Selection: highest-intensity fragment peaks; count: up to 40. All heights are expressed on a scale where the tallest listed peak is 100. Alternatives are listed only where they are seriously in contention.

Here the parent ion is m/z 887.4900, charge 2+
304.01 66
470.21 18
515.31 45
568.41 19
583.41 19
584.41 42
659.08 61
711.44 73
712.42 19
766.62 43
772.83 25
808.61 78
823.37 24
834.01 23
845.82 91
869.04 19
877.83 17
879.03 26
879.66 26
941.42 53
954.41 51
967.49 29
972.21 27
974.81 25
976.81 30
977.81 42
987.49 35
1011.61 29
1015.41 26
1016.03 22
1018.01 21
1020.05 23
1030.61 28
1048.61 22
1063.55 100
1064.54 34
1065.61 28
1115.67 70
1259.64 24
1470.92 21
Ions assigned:
* 1063.55 = y9
* 808.61 = b8
* 711.44 = b7
* 1115.67 = b11
* 304.01 = y2
* 659.08 = y5
* 515.31 = b5
* 584.41 = a6
* 1064.54 = y9 M+1
* 1259.64 = y11
* 823.37 = y15^2
* 1470.92 = b14
* 712.42 = b7 M+1
First choice: KISGEPVPPPIPEEER
Est. probability: 99%
Next best: none in contention
Mods: none
Calculated mass: 1772.9309 Da
Share of listed intensity explained: 45%
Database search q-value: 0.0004
Protein match: Methyl-viologen-reducing hydrogenase delta subunit (dsmv_2377, S7TTW8)
Position in protein: 211-226
Taxon: Desulfococcus multivorans
Precursor neutral mass: 1772.965 Da

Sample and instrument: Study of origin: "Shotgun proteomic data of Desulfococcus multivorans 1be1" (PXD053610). Material from Desulfococcus multivorans DSM 2059 was analysed. The sample was digested using trypsin. Spectrometer: Bruker Daltonics amaZon series. MS2 resolution: low (0.5 m/z tolerance).